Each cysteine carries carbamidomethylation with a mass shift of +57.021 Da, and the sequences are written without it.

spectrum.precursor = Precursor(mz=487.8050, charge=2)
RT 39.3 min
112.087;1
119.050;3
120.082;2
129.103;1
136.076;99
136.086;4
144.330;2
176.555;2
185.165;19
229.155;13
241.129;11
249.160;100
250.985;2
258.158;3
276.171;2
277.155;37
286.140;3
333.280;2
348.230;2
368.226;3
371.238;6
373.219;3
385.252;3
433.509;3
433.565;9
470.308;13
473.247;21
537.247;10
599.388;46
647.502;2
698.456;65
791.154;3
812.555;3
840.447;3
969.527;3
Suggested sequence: YLVITRPL (prob. 0.90)
Chemical formula: C47H79N11O11 | Error: -0.6 ppm | Share of listed intensity explained: 78% | Taxon: Homo sapiens | Neutral mass: 973.595 Da | Order taken from the database: Y1-L2, I4-T5, P7-L8
Fragment annotation:
112.087  immonium R-NH3
136.076  immonium Y
229.155  y2+
249.160  a2+
258.158  int. TR
277.155  b2+
348.230  a3+
368.226  y3-NH3+
371.238  int. ITR
385.252  y3+
470.308  int. VITR
599.388  y5+
698.456  y6+

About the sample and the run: The material is from Homo sapiens. Spectra were acquired by HCD fragmentation.